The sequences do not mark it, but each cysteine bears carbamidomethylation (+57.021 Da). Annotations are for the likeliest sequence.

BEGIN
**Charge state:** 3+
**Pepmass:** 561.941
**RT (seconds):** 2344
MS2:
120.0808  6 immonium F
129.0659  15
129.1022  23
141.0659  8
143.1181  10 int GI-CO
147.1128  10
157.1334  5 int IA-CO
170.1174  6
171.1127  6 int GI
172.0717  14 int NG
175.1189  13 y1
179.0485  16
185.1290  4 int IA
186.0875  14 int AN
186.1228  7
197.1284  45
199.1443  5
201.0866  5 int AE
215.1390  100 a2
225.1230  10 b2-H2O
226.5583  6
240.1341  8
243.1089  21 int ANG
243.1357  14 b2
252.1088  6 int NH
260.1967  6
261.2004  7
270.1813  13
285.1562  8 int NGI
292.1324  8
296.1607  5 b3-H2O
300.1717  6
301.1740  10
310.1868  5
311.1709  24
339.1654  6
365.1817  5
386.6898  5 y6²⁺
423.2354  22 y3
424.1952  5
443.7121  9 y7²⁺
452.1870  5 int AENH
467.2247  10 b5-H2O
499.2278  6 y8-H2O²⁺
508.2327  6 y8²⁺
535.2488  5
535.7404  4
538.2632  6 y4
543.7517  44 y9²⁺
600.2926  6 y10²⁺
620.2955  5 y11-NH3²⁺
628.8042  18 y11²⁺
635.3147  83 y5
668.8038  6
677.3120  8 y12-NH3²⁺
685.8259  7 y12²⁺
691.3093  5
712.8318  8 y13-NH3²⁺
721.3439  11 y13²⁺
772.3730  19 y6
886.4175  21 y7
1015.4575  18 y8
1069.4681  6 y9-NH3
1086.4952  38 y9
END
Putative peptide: EIANGIAENHPDTFR
Confidence in the match: 99%
Modified residues: none
Chemical formula: C72H110N22O25
Bonds covered: 12 of 14
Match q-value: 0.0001
Neutral mass: 1682.801 Da
Order not shown by the fragments: E1-I2, T13-F14

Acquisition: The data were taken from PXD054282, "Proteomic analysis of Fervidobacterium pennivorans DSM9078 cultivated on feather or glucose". The sample is from Fervidobacterium pennivorans DSM 9078. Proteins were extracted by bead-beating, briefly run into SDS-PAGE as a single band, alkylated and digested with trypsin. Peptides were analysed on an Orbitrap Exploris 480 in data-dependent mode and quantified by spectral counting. Experimental condition: strain: DSM 9078; genome: CP003260. Proteins were proteolysed with trypsin. Measured on Orbitrap Exploris 480.